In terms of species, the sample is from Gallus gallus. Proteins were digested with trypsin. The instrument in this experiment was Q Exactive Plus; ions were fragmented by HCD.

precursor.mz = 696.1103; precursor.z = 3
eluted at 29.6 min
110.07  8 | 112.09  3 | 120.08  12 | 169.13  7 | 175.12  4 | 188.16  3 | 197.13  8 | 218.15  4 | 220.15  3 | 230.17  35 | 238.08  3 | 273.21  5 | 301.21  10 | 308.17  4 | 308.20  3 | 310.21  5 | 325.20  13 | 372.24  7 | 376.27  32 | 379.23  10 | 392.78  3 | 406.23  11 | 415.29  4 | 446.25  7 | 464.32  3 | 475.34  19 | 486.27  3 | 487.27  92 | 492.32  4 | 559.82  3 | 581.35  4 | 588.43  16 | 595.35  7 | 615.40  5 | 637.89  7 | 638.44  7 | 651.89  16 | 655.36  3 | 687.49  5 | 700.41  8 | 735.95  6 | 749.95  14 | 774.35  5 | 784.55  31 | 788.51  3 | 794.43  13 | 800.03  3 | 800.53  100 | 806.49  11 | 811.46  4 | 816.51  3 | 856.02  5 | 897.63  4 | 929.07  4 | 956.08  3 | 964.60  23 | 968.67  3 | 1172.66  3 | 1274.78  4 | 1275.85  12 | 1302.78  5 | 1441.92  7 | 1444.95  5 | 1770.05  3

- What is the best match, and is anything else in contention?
  * (tmt)-AADPARPPLALPVIVK(tmt) (very high, 99%)

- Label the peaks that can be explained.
  y1 376.27 | y2 475.34 | y3 588.43 | y4 687.49 | y5 784.55 | y5++ 392.78 | y6 897.63 | y7 968.67 | y10 1275.85 | y10++ 638.44 | y13++ 800.53 | b1 301.21 | b2 372.24 | b3 487.27 | b5 655.36 | b6 811.46 | b6++ 406.23 | b9++ 559.82 | b10++ 595.35 | b11 1302.78 | b11++ 651.89 | b12++ 700.41 | b13++ 749.95 | b14++ 806.49 | b15++ 856.02 | b6-NH3 794.43 | b7-NH3++ 446.25 | b10-NH3 1172.66 | a1 273.21 | a11 1274.78 | internal-PV-CO 169.13 | internal-PV 197.13 | internal-PPL 308.20 | internal-LPV 310.21 | internal-PAR 325.20 | internal-PPLA 379.23 | internal-PPLAL 492.32 | imm(R-NH3) 112.09 | tag ion 230.17

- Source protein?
  Gag polyprotein (A0A8V0XP52), residues 276 to 291 (shared; other genes: 2).